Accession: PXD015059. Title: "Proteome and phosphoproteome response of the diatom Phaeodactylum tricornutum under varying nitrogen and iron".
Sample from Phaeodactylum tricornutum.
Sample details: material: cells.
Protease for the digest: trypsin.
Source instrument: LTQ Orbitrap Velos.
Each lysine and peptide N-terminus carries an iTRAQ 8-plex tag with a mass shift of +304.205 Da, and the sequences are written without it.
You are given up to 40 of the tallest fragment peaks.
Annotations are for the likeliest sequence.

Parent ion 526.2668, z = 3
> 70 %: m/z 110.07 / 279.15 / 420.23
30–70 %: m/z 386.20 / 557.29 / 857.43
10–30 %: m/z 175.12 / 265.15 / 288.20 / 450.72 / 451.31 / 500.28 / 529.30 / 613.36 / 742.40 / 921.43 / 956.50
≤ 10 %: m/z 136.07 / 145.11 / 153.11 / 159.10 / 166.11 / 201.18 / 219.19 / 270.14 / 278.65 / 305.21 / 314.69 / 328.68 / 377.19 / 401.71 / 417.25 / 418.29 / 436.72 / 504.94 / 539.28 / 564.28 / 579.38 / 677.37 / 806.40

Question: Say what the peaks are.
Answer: immonium H at 110.07, y1 at 175.12, b2-H2O++ at 270.14, b2++ at 279.15, y2 at 288.20, whole tag at 305.21, b3++ at 328.68, b4-H2O++ at 377.19, b4++ at 386.20, y3 at 417.25, b1 at 420.23, b5++ at 450.72, y4-CH4SO at 500.28, p-CH4SO+++ at 504.94, a2 at 529.30, b2-H2O at 539.28, b2 at 557.29, y4 at 564.28, y5-CH4SO at 613.36, y5 at 677.37, y6-CH4SO at 742.40, y6 at 806.40, y7-CH4SO at 857.43, y7 at 921.43, y8-CH4SO at 956.50

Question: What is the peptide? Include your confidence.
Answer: DHVDELM[Oxidation]EIR
Conf.: 99%

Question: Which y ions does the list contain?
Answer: y1, y2, y3, y4, y5, y6 and y7.